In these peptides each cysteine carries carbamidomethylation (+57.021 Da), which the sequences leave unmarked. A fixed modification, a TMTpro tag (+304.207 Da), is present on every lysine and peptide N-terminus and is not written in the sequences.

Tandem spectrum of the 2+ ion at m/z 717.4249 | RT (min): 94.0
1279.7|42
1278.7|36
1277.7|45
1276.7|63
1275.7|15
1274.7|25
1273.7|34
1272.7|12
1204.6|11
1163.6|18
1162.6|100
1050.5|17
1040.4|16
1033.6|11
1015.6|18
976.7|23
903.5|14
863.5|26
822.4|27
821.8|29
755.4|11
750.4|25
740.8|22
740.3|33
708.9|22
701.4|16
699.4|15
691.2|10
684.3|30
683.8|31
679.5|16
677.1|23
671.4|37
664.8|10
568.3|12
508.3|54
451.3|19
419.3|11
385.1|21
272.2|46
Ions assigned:
y2 +PR: 272.2
y6: 684.3
y7 +A: 755.4
y9 +FL: 1015.6
y9 2+: 508.3
b1 +N: 419.3
b3 +FL: 679.5
b4 +A: 750.4
b5 +L: 863.5
b6 +L: 976.7
b7 +G: 1033.6
b8 +E: 1162.6
b8 13C: 1163.6
Top hit: NFLALLGEPR, 0.99
Elemental formula: C60[13C]7H109N15[15N]2O17; Bond coverage: 7 of 9; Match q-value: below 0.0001; Source protein: Transcriptional regulator, TetR family (KY5_2473, A0A291Q6Y8); Protein positions: 177-186; Organism: Streptomyces formicae

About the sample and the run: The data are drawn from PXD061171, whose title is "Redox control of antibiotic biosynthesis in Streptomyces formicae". Derived from Streptomyces formicae. The sample: material: whole-cell biomass; medium: SFM agar; time: 5 days growth. Protein cleavage by trypsin. Run on Orbitrap Eclipse, fragmented with CID. Fragment m/z values are accurate only to about 0.5.